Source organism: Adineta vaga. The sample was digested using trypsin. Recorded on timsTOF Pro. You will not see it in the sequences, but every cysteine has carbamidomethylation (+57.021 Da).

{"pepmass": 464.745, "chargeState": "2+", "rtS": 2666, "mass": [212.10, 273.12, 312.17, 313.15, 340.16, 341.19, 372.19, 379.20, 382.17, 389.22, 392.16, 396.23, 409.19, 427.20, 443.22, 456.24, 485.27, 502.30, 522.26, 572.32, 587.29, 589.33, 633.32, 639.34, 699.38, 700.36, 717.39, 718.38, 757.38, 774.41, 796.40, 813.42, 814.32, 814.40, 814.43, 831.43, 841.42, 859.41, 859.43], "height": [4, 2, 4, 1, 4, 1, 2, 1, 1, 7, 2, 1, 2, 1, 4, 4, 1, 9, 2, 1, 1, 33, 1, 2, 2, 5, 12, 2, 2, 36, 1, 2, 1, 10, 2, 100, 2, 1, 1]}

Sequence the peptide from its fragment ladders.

Precursor m/z 464.745 at 2+ works out to 927.475 Da neutral mass.

y ladder, read from the C-terminal end, beginning with water plus a proton (19.018):
y 389.22: +370.20 = residues left unassigned
y 502.30: +113.08 = L/I
y 589.33: +87.03 = S
y 717.39: +128.06 = Q
y 774.41: +57.02 = G
y 831.43: +57.02 = G
What remains between the final y ion and the whole peptide (MH+)? 97.05 = P

b ions read from the N-terminal end; the starting point is a proton (1.007):
b 212.10: +211.09 = a gap, perhaps N + P
b 340.16: +128.06 = Q
b 427.20: +87.04 = S

From these steps alone: PGGQSL[gap 370.20]. L stands for leucine or isoleucine, which have the same mass.

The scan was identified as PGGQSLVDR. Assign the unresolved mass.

VDR accounts for the 370.20 gap (calc. 370.196).
Total: 927.477 Da calculated, 927.475 Da from the precursor.

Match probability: 98%
Identified fragments:
y3 +VDR 389.22
y4 +L 502.30
y5 +S 589.33
y6 +Q 717.39
y7 +G 774.41
y8 +G 831.43
b3 +PGG 212.10
b4 +Q 340.16
b5 +S 427.20
y2-NH3 273.12
y3-NH3 372.19
y4-NH3 485.27
y6-H2O 699.38
y6-NH3 700.36
y7-NH3 757.38
y7-NH3²⁺ 379.20
y8-H2O 813.42
y8-NH3 814.40
b5-H2O 409.19
b6-H2O 522.26
a4 312.17
parent-NH3²⁺ 456.24